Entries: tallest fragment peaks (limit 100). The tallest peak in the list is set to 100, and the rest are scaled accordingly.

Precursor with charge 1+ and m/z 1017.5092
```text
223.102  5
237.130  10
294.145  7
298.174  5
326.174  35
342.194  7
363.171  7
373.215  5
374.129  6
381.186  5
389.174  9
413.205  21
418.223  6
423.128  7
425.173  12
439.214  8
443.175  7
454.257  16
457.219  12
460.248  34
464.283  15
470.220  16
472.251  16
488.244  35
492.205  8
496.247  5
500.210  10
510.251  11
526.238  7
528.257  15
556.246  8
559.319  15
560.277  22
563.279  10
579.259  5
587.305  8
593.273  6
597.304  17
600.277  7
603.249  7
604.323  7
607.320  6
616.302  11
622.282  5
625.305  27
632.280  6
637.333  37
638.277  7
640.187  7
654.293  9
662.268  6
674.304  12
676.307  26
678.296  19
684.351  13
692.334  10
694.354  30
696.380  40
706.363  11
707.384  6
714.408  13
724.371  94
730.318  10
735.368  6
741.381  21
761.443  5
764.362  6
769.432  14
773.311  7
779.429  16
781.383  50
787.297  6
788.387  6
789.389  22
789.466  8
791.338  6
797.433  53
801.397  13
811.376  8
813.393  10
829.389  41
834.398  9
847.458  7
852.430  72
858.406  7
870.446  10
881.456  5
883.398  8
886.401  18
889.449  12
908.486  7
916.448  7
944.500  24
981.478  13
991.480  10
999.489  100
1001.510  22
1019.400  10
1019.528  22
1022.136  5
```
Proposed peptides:
1) HVSGPFVQF (0.99)
Mods: none
Calculated mass: 1016.5080 Da
Precursor mass error: -5.9 ppm
Intensity explained: 35%
Backbone bonds with an ion: 6 of 8
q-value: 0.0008
Source protein: DENN domain-containing protein 2D (DENND2D, Q9H6A0)
Protein positions: 374-382
Neutral mass: 1016.502 Da
Residues whose order the peaks leave open: H1-V2, P5-F6
Matched peaks: 237.130 b2, 294.145 y2, 363.171 b4-18, 381.186 b4, 389.174 int SGPF, 472.251 int PFVQ, 597.304 a6, 625.305 b6, 637.333 y5, 694.354 y6, 696.380 a7, 706.363 b7-18, 724.371 b7, 764.362 y7-17, 781.383 y7, 852.430 b8, 999.489 precursor-18
Probable second peptide in the scan: EVIDFSHGL, charge 1, m/z 1016.50; its peaks: 413.205 y4, 457.219 b4, 560.277 y5, 788.387 y7

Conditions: Sampled organism(s): Homo sapiens. Conditions of this sample: material: pleural effusion cells; clinical group: epithelioid malignant pleural mesothelioma; extract: HLA class I peptides (W6/32 immunoprecipitation). Take into account that no protease digestion was applied to these peptides. Analysis was carried out on Bruker Daltonics timsTOF series.